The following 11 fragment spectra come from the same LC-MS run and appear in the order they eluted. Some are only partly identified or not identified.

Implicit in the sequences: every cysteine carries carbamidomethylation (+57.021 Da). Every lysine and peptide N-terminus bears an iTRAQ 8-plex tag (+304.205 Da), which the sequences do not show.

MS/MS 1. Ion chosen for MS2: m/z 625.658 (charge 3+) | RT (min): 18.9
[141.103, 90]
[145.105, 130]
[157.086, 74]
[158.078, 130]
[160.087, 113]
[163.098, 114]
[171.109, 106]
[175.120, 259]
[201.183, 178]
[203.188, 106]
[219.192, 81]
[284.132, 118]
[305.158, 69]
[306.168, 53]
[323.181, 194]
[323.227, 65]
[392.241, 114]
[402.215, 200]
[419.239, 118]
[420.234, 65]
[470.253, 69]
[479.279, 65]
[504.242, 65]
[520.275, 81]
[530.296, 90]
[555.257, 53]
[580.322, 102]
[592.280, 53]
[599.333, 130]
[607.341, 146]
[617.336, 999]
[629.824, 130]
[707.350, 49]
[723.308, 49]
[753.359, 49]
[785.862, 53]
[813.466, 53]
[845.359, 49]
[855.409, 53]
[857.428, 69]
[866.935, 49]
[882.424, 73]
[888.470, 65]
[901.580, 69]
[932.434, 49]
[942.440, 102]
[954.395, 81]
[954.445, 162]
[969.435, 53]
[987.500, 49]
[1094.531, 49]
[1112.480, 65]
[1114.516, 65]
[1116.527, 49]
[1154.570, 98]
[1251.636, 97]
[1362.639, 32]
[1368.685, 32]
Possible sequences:
* SSQPPADRDPTPFR - fairly high, 90%
Modifications: only the fixed ones
Protein's organism: Felis catus
Observed mass: 1873.952 Da
Fragment ions:
ion	m/z
y1	175.120
y3	419.239
y5	617.336
y7	888.470
b1	392.241
b2	479.279
b3	607.341
b7	987.500
b9++	629.824
y2-NH3	305.158
y3-NH3	402.215
y5-H2O	599.333
y10-NH3	1154.570
y11-NH3	1251.636
internal-PADRD	555.257

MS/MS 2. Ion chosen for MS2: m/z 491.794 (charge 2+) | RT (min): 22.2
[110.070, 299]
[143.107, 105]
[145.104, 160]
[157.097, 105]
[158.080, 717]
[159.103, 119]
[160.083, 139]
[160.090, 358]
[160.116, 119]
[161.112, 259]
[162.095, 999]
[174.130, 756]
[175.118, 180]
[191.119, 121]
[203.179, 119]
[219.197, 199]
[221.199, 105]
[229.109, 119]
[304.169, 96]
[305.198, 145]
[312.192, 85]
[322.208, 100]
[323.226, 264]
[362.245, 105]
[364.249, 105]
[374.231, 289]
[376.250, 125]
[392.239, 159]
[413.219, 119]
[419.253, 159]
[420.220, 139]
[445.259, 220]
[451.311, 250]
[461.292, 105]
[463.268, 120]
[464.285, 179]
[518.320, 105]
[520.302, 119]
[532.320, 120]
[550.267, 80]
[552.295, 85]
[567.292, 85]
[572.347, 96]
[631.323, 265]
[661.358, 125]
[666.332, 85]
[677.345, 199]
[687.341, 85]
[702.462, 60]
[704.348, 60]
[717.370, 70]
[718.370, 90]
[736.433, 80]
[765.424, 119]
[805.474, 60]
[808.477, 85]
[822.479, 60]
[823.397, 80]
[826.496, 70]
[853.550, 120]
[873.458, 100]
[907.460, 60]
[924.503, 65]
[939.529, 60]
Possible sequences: none found
Observed mass: 981.573 Da

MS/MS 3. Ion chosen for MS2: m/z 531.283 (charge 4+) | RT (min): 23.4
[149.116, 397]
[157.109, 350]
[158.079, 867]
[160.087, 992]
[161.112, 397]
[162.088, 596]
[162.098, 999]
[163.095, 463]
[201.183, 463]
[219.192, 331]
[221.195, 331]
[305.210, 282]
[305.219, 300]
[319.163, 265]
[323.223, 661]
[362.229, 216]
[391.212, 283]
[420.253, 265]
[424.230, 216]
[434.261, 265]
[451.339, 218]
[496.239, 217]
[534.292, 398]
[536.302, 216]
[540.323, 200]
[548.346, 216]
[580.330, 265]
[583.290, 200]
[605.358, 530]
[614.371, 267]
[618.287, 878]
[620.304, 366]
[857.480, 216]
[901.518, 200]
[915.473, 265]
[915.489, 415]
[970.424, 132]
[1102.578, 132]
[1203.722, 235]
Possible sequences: no reliable match
Observed mass: 2121.103 Da

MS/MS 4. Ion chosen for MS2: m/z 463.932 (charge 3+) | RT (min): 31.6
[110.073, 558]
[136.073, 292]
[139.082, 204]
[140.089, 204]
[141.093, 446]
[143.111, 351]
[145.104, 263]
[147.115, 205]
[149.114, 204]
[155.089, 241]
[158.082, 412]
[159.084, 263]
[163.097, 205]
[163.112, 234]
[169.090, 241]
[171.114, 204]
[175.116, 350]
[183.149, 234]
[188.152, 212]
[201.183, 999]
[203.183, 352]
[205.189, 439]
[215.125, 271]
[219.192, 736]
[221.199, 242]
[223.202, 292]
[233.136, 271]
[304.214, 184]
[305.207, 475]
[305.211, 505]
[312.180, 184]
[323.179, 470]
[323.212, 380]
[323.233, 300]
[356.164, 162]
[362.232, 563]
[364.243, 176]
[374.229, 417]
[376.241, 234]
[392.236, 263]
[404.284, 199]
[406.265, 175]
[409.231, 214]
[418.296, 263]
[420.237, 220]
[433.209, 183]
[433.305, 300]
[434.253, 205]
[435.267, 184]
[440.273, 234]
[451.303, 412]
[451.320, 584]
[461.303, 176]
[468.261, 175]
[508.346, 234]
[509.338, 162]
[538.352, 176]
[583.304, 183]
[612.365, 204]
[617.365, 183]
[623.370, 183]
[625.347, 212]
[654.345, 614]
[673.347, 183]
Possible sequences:
* SFDLLTPHR - very low, 35%
* something unlisted - medium, 65%
Observed mass: 1388.774 Da
Fragment ions:
ion	m/z
y1	175.116
y2	312.180
y3	409.231
y5	623.370
b3	654.345
a1	364.243
Imm-H	110.073

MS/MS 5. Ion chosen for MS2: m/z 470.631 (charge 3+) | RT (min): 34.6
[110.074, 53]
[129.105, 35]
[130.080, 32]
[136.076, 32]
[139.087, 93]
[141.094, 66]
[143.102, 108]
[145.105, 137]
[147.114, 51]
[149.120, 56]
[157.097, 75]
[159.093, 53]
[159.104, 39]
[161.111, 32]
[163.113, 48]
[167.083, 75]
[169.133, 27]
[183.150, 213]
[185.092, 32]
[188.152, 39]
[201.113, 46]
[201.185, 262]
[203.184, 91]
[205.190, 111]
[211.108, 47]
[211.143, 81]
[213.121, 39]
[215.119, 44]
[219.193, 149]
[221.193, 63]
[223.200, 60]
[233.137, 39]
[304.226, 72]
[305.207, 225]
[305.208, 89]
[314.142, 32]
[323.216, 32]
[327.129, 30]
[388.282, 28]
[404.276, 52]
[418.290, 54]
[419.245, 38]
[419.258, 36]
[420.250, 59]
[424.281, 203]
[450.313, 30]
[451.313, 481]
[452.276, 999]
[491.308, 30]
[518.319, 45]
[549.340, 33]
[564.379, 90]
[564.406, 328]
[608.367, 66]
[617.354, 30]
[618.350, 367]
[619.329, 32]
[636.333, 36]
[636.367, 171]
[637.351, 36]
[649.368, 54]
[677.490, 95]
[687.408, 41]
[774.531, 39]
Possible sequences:
* FPSPILK - medium, 75%
* something unlisted - very low, 25%
Observed mass: 1408.871 Da
Fragment ions:
ion	m/z
y1	451.313
y2	564.406
y3	677.490
y4	774.531
b1	452.276
b2	549.340
b3	636.367
b3-H2O	618.350
a1	424.281
a3	608.367
internal-PS-CO	157.097
internal-PS-H2O	167.083
internal-PI-CO	183.150
internal-PS	185.092
internal-PI	211.143

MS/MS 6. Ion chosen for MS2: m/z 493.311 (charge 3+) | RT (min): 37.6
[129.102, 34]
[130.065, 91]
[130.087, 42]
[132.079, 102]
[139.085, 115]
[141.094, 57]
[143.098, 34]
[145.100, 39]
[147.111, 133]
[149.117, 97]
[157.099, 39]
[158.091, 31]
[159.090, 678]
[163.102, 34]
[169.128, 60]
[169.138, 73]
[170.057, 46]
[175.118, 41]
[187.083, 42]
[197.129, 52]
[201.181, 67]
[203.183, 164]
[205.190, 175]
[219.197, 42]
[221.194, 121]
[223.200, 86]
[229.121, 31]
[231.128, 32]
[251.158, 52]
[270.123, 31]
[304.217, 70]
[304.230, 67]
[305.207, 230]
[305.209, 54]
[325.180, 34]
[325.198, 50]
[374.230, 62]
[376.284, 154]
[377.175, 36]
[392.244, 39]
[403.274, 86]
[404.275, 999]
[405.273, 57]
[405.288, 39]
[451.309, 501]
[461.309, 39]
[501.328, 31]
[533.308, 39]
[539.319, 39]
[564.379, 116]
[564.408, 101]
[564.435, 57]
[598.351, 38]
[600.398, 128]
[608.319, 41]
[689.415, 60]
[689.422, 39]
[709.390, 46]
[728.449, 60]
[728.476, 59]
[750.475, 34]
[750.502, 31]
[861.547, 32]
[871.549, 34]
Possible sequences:
* VPVQWLK - medium, 70%
* something unlisted - very low, 30%
Observed mass: 1476.911 Da
Fragment ions:
ion	m/z
y1	451.309
y2	564.408
y3	750.475
b1	404.275
b2	501.328
b3	600.398
b4	728.449
a1	376.284
Imm-W	159.090
tag ion	305.209

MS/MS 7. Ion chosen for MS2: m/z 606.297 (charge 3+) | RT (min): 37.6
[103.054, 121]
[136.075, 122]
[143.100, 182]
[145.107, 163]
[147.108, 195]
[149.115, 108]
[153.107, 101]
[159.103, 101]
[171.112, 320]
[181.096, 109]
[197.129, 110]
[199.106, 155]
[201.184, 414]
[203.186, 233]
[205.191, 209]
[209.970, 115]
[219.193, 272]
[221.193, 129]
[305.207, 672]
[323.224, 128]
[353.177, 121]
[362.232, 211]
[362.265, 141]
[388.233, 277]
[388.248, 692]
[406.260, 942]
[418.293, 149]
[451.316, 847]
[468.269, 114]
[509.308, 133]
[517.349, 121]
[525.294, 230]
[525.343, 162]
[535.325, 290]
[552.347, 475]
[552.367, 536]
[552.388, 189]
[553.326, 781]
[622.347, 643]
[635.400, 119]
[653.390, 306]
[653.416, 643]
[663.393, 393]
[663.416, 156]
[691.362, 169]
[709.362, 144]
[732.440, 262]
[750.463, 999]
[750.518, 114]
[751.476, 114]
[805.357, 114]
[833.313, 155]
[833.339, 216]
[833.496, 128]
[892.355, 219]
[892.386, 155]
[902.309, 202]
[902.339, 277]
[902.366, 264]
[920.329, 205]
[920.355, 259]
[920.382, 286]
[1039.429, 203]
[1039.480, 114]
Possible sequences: no confident match
Observed mass: 1815.869 Da

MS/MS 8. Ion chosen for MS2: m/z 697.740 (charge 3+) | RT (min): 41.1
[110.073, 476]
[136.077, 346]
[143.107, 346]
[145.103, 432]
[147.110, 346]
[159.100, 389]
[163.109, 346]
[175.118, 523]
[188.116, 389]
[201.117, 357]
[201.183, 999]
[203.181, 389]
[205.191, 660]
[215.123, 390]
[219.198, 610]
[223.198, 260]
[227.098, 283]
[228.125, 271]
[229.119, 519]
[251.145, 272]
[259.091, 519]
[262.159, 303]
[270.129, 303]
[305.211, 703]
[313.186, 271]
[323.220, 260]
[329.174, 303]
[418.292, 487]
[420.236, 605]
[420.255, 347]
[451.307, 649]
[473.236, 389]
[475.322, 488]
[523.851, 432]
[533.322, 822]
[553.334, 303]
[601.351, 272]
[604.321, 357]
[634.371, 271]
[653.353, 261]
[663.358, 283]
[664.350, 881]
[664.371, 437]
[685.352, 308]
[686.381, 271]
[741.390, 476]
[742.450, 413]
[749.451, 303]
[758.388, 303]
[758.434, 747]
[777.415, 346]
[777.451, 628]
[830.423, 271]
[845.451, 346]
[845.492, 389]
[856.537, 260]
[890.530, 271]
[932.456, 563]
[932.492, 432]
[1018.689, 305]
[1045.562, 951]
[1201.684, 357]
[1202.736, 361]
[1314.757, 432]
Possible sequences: none found
Observed mass: 2090.198 Da

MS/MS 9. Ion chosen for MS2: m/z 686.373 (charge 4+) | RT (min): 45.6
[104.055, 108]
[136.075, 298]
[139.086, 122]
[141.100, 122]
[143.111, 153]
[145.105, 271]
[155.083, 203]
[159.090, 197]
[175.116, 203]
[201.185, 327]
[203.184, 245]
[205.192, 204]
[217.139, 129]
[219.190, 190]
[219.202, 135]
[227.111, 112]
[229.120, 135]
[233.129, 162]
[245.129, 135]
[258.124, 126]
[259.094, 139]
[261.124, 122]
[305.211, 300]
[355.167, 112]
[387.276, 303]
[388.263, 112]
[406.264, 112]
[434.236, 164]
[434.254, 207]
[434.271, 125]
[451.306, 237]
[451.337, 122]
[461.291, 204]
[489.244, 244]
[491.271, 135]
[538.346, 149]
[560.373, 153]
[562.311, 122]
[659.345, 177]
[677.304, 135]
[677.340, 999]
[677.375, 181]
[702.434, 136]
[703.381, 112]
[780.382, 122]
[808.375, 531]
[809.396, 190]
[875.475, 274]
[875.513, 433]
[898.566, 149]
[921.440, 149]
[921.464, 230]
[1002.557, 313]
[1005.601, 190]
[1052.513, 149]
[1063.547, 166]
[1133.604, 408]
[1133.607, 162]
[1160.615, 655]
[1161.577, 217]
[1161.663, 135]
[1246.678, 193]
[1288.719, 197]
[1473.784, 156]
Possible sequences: no confident match
Observed mass: 2741.463 Da

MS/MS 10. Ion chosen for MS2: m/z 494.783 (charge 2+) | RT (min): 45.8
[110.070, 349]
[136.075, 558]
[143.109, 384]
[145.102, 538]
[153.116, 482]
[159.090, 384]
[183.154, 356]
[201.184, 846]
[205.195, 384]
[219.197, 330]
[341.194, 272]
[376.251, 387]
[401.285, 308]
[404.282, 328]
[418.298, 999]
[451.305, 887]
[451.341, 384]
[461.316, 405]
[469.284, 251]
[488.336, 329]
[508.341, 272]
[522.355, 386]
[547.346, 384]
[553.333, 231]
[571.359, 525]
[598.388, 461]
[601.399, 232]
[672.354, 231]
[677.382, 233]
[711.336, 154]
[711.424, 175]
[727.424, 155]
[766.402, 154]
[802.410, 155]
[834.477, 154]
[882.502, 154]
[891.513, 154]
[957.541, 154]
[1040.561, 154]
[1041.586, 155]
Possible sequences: none found
Observed mass: 987.551 Da

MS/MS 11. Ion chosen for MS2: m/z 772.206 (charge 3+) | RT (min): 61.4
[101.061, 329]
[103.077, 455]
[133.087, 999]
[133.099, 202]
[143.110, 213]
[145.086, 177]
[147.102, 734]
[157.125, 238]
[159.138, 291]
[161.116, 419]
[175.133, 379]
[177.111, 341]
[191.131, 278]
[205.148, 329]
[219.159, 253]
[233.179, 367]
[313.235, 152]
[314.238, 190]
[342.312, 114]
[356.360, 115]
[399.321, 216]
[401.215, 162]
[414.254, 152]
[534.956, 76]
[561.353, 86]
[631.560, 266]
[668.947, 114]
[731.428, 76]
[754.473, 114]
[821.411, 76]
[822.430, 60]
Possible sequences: no confident match
Observed mass: 2313.596 Da

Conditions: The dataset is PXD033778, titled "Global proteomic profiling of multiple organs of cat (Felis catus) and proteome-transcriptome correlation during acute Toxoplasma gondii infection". The sample material stems from Felis catus. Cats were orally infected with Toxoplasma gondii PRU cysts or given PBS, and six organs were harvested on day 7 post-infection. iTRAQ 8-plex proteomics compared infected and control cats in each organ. Sample conditions: time: 7 days post-infection. The peptides result from digestion with trypsin. The instrument in this experiment was TripleTOF 5600.